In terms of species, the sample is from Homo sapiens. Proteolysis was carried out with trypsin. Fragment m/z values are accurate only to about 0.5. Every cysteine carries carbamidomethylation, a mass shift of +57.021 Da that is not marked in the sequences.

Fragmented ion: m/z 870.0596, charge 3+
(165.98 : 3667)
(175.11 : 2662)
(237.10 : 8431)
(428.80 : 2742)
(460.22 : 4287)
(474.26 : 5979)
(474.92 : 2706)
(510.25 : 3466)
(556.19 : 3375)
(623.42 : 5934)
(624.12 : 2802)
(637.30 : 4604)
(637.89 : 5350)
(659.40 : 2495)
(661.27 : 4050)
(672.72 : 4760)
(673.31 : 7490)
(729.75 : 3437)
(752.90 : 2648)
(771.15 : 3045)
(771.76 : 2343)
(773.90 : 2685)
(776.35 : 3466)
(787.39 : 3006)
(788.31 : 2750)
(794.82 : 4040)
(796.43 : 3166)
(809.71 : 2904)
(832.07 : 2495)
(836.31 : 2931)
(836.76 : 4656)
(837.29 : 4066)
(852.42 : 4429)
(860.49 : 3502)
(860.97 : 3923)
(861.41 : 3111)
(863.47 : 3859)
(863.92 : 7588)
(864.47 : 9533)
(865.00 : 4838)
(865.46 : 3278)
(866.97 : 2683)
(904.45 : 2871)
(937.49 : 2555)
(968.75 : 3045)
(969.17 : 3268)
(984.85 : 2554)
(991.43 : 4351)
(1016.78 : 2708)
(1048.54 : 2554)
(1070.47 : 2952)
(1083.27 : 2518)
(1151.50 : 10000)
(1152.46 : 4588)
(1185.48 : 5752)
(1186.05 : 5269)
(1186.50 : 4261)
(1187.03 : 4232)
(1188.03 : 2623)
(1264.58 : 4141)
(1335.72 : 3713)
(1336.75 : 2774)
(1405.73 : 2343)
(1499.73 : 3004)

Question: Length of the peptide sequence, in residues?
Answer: 21 amino acid residues.

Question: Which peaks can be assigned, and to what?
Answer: 1151.50 (y9), 474.26 (b8(2+)), 672.72 (b11(2+) or y16(3+)), 637.30 (b10(2+)), 1152.46 (y9 13C), 991.43 (y8), 1264.58 (y10), 661.27 (y5), 1335.72 (y11), 776.35 (y6), 729.75 (b12(2+)), 787.39 (b7), 809.71 (b13(2+)), 904.45 (y7), 624.12 (y10-18(2+) or y10-17(2+)), 1336.75 (y11 13C), 175.11 (y1), 659.40 (y11-18(2+))

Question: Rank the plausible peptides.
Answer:
  HRDLAGHCYYALCSQDCQVVR | secure

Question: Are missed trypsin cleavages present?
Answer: Missed cleavages: 1; C-terminal to R2.

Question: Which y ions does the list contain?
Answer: y1, y5, y6, y7, y8, y9, y10 and y11.